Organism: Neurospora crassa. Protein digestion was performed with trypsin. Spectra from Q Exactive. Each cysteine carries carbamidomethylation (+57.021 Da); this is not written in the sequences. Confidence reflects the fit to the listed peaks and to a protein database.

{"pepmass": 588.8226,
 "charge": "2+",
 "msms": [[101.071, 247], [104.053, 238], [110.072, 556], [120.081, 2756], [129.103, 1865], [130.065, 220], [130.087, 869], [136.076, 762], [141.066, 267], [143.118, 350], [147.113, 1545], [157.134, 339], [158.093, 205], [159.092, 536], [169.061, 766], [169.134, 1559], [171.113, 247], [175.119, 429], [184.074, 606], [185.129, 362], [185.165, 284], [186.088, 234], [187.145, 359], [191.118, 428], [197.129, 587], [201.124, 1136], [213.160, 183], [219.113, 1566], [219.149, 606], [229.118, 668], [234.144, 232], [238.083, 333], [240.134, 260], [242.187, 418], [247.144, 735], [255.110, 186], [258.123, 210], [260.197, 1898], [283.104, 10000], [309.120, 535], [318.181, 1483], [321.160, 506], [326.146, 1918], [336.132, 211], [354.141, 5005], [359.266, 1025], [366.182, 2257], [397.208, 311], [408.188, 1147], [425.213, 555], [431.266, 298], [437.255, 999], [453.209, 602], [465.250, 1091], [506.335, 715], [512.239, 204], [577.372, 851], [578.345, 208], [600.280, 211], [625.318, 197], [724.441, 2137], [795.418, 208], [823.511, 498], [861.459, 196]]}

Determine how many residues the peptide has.
Peptide length = 11 residues.

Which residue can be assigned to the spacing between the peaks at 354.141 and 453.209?
The spacing of 99.068 matches valine (V), whose residue mass is 99.068.

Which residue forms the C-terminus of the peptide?
It is lysine (K).

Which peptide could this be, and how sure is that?
* [-17.0265]-QGNAVFAFVLK 0.99

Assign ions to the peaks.
147.113 y1, 260.197 y2, 359.266 y3, 506.335 y4, 577.372 y5, 724.441 y6, 823.511 y7, 169.061 b2, 283.104 b3, 354.141 b4, 453.209 b5, 600.280 b6, 129.103 y1-H2O, 130.087 y1-NH3, 242.187 y2-H2O, 336.132 b4-H2O, 141.066 a2, 255.110 a3, 326.146 a4, 425.213 a5, 143.118 AV-CO internal, 158.093 NA-CO internal, 171.113 AV internal, 185.165 VL-CO internal, 186.088 NA internal, 191.118 FA-CO internal, 213.160 VL internal, 219.113 FA internal, 219.149 VF-CO internal, 247.144 VF internal, 318.181 AVF internal, 366.182 FAF internal, 431.266 AFVL internal, 465.250 VFAF internal, 101.071 immonium Q, 120.081 immonium F